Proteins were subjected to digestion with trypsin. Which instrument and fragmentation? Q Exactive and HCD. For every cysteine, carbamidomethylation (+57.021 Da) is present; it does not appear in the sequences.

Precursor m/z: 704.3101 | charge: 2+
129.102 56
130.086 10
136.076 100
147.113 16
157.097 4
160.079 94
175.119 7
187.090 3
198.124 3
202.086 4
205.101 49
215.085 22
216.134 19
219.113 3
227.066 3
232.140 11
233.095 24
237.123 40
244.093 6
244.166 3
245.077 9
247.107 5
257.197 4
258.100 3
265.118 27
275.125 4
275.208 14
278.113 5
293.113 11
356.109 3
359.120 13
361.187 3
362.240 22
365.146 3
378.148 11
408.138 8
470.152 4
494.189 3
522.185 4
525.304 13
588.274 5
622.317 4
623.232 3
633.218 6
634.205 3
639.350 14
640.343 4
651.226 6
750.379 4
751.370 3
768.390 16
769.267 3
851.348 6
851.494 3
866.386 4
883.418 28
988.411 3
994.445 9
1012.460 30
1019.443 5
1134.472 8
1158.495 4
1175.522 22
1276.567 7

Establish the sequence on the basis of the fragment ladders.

With m/z 704.3101 and charge 2+, the precursor has a neutral mass of 1406.606 Da.

y series read C-terminus first; origin at water plus a proton (19.018):
y1 147.113: +128.095 = K
y2 275.208: +128.095 = K
y3 362.240: +87.032 = S
y4 525.304: +163.064 = Y
y5 639.350: +114.046 = N
y6 768.390: +129.040 = E
y7 883.418: +115.028 = D
y8 1012.460: +129.042 = E
y9 1175.522: +163.062 = Y
y10 1276.567: +101.045 = T
From: last y ion; to: whole peptide (MH+); difference: 131.05 = M

Here is the b series, read from the N-terminus and starting from a proton (1.007):
b2 233.095: +232.088 = possibly M + T (order not shown)
b(n) 769.267: +536.172 = an unread stretch

The assignment is MTYEDENYSKK, and calculation gives its mass as 1406.602 Da.

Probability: 0.99
Ion assignments:
- 147.113: y1
- 275.208: y2
- 362.240: y3
- 525.304: y4
- 639.350: y5
- 768.390: y6
- 883.418: y7
- 1012.460: y8
- 1175.522: y9
- 1276.567: y10
- 233.095: b2
- 769.267: b6
- 129.102: y1-H2O
- 130.086: y1-NH3
- 257.197: y2-H2O
- 622.317: y5-NH3
- 750.379: y6-H2O
- 751.370: y6-NH3
- 866.386: y7-NH3
- 994.445: y8-H2O
- 1158.495: y9-NH3
- 215.085: b2-H2O
- 378.148: b3-H2O
- 205.101: a2
- 198.124: SK-H2O internal
- 216.134: SK internal
- 227.066: ED-H2O internal
- 237.123: TY-CO internal
- 244.093: EN internal
- 245.077: ED internal
- 247.107: TY-H2O internal
- 265.118: TY internal
- 278.113: NY internal
- 293.113: YE internal
- 359.120: DEN internal
- 365.146: NYS internal
- 408.138: YED internal
- 494.189: ENYS internal
- 522.185: DENY internal
- 136.076: imm. Y